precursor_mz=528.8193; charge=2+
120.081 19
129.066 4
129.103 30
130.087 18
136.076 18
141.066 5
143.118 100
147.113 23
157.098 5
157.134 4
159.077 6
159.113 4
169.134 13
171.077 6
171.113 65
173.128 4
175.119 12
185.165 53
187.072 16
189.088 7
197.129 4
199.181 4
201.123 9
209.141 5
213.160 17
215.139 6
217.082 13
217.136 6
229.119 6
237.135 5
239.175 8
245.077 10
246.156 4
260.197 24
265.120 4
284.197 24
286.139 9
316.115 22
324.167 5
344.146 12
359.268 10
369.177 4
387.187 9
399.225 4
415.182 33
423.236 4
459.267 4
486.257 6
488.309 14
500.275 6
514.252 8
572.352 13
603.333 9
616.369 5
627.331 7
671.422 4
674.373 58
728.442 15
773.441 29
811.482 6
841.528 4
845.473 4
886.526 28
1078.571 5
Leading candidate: AVLVADEVLK
How sure: 99%
Next best: none found
Monoisotopic mass: 1055.6227 Da
Measured neutral mass: 1055.624 Da
Order not shown by the fragments: A1-V2
Peak annotations: y(1) (147.113), y(2) (260.197), y(3) (359.268), y(4) (488.309), y(5) (603.333), y(6) (674.373), y(7) (773.441), y(8) (886.526), b(2) (171.113), b(3) (284.197), y(1)-H2O (129.103), y(1)-NH3 (130.087), a(2) (143.118), internal AD-CO (159.077), internal VL-CO (185.165), internal AD (187.072), internal EV-CO (201.123), internal VL (213.160), internal DE-CO (217.082), internal EV (229.119), internal DE (245.077), internal VAD (286.139), internal ADE (316.115), internal DEV (344.146), internal LVAD (399.225), internal VADE (415.182)

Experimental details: Recorded for this sample: organism: Clostridium kluyveri-dominated enrichment culture; material: cell pellet; medium: mineral medium. Cleaved with trypsin. The mass spectrometer used was Q Exactive, with HCD as the fragmentation method.